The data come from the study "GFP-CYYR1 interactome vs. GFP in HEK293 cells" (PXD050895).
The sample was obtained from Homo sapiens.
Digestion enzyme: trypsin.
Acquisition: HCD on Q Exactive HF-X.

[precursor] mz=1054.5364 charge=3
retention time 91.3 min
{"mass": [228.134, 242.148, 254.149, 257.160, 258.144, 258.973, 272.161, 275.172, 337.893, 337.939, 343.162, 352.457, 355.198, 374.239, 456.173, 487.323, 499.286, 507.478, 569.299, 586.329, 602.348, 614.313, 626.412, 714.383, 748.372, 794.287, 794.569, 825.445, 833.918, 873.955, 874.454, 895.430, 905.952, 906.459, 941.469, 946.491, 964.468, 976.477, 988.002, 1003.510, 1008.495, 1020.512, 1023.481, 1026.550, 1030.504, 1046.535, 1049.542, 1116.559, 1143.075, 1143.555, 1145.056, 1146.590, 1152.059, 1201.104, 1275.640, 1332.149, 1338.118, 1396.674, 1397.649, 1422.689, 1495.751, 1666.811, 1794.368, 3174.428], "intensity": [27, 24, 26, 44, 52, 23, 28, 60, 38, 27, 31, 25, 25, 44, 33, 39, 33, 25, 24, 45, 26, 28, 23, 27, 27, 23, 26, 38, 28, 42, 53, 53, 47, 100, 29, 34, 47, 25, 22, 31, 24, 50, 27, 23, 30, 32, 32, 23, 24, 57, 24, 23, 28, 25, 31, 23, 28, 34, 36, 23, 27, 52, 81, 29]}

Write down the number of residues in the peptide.
27 residues long.

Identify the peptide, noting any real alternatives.
LGAKEDFLEIQNHPFFESLSWADLVQK, 99%

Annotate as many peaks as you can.
275.17 is y(2); 374.24 is y(3); 487.32 is y(4); 602.35 is y(5); 946.49 is y(8); 1146.59 is y(10); 1275.64 is y(11); 1666.81 is y(14); 833.92 is y(14) 2+; 1201.10 is y(20) 2+; 1332.15 is y(22) 2+; 1396.67 is y(23) 2+; 242.15 is b(3); 499.29 is b(5); 614.31 is b(6); 874.45 is b(8); 1003.51 is b(9); 1495.75 is b(13); 748.37 is b(13) 2+; 1008.50 is b(17) 2+; 1152.06 is b(20) 2+; 1338.12 is b(23) 2+; 257.16 is y(2)-H2O; 258.14 is y(2)-NH3; 1143.08 is b(20)-H2O 2+; 1143.56 is b(20)-NH3 2+

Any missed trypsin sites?
1 found, after K4.

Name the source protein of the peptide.
Serine/threonine-protein kinase Sgk3 (SGK3, Q96BR1), residues 404 to 430.